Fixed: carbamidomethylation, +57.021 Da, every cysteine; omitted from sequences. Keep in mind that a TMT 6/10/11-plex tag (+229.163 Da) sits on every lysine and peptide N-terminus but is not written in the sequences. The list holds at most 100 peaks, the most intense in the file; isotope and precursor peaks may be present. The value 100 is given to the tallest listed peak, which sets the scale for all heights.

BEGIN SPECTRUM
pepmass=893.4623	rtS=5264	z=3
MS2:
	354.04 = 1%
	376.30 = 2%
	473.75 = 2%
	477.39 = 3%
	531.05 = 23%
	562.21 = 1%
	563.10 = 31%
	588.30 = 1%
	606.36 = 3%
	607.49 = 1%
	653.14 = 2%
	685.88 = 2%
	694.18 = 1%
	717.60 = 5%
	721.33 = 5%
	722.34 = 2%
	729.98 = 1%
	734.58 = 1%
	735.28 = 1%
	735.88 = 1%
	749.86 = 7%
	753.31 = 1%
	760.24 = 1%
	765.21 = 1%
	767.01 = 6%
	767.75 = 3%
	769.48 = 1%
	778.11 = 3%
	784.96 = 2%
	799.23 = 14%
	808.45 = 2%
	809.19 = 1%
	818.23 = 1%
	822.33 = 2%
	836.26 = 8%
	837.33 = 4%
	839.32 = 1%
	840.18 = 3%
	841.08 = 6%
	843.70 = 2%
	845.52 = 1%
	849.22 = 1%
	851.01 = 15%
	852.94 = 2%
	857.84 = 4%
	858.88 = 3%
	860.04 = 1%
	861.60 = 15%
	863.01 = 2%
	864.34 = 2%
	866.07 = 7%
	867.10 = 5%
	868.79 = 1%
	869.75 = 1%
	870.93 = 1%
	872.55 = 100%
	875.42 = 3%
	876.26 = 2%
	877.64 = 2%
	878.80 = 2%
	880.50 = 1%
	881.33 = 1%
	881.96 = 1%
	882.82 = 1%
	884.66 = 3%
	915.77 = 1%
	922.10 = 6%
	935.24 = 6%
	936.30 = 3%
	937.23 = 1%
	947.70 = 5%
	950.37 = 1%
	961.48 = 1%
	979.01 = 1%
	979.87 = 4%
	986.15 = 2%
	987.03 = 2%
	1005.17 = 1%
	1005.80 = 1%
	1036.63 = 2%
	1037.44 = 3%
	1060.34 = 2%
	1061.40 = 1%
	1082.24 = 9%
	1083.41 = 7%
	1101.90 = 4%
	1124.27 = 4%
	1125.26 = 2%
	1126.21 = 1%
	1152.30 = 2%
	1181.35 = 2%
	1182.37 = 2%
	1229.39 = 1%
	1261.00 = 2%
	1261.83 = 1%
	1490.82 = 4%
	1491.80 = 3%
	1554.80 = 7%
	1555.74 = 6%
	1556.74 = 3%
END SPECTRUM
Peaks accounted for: 606.36 y3 +ETK; 721.33 y4 +D; 836.26 y5 +D; 935.24 y6 +V; 1082.24 y7 +F; 1124.27 b5; 563.10 b5^2+; 799.23 b9^2+; 872.55 b10^2+ +F; 922.10 b11^2+ +V; 607.49 y3 iso1; 722.34 y4 iso1; 837.33 y5 iso1; 936.30 y6 iso1; 1083.41 y7 iso1; 1125.26 b5 iso1
First choice: KFM(+15.99)QDPM(+15.99)EVFVDDETK
Match confidence: firm, 99%
Alternative assignments: -
Modifications: oxidation on M3 and oxidation on M7 | Molecular formula: C110[13C]12H191N22[15N]3O37S2 | Intensity explained: 47% | From protein: ATP-dependent RNA helicase DDX39A (DDX39A, O00148) | Location: 240-255 | Organism: Homo sapiens

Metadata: Species of origin: Homo sapiens. Conditions of this sample: run type: fraction series; material: hiPSC-derived pancreatic endocrine cells and adult pancreatic islets (mixed in TMT pool); extract: basic pH reversed-phase peptide fraction. Cleaved with trypsin. Instrument: Orbitrap Fusion, CID. Low-resolution MS/MS; allow 0.5 m/z on fragment masses.